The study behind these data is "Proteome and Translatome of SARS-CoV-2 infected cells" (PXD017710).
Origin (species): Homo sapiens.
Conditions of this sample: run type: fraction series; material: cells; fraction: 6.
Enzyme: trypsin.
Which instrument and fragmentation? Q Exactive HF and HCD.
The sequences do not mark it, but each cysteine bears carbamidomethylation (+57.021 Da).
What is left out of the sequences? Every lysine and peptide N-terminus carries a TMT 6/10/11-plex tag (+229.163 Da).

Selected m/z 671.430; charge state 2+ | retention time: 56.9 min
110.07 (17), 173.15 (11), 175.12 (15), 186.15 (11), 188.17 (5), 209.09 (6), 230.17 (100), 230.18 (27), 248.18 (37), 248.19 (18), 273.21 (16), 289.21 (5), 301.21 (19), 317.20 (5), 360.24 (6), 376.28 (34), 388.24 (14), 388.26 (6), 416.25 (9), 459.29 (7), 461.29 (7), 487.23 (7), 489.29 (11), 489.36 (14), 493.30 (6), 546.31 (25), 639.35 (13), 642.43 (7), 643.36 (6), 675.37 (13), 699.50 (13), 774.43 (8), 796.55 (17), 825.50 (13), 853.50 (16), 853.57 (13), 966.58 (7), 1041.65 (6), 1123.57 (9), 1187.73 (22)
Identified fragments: 230.17 -> whole tag | 273.21 -> a1 | 301.21 -> b1 | 360.24 -> a2 | 376.28 -> y1 | 388.24 -> b2 | 461.29 -> a3 | 489.29 -> b3 | 489.36 -> y2 | 546.31 -> b4 | 643.36 -> b5 | 699.50 -> y4 | 796.55 -> y5 | 825.50 -> a7 | 853.50 -> b7 | 853.57 -> y6 | 966.58 -> b8 | 1041.65 -> y8
Likeliest peptide: ASTGPPLIK, 99%
PTMs: only the fixed ones
Molecular formula: C56[13C]8H110N12[15N]2O16
Theoretical neutral mass: 1340.8433 Da
Matched intensity: 56%
Bonds covered: 7 of 8
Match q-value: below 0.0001
From protein: Pleckstrin homology domain-containing family A member 2 (PLEKHA2, Q9HB19)
Residues: 193-201
Observed mass: 1340.845 Da
Residues whose order the peaks leave open: P6-L7